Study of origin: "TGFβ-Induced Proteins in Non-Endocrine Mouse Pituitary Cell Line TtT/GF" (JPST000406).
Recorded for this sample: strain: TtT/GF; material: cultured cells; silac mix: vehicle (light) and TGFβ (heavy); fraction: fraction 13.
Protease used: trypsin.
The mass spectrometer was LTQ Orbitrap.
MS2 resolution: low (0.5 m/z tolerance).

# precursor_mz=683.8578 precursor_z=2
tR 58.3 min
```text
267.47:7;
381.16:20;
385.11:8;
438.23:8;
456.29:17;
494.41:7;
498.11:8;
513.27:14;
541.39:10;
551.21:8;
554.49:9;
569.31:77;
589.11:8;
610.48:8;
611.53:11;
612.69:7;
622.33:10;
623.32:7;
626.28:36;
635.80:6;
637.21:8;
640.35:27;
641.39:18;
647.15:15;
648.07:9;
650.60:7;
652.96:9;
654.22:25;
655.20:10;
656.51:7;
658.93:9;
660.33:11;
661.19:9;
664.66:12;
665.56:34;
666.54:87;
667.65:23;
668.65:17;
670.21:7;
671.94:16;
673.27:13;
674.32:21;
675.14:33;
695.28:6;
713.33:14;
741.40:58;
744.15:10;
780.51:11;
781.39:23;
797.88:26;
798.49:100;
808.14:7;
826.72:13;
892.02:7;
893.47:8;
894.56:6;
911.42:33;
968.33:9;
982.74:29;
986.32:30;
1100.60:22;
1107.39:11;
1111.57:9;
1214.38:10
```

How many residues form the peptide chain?
The peptide has 13 residues.

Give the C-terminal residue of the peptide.
Lysine (K).

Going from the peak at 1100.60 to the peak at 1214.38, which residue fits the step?
The spacing comes out at 113.78. That corresponds to asparagine (N), residue mass 114.04.

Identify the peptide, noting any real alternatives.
{"AALEALGSC(cam)LNNK(+6)": "confident, 99%"}

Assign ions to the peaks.
y3 381.16; y4 494.41; y5 654.22; y6 741.40; y7 798.49; y8 911.42; y10 1111.57; b4 385.11; b5 456.29; b6 569.31; b7 626.28; b8 713.33; b10 986.32; b11 1100.60; b12 1214.38; y5-17 637.21; y7-17 781.39; y8-18 893.47; b5-18 438.23; b6-18 551.21; b8-18 695.28; b10-18 968.33; parent-18^2 675.14; y5+i 655.20

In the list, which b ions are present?
b4, b5, b6, b7, b8, b10, b11 and b12.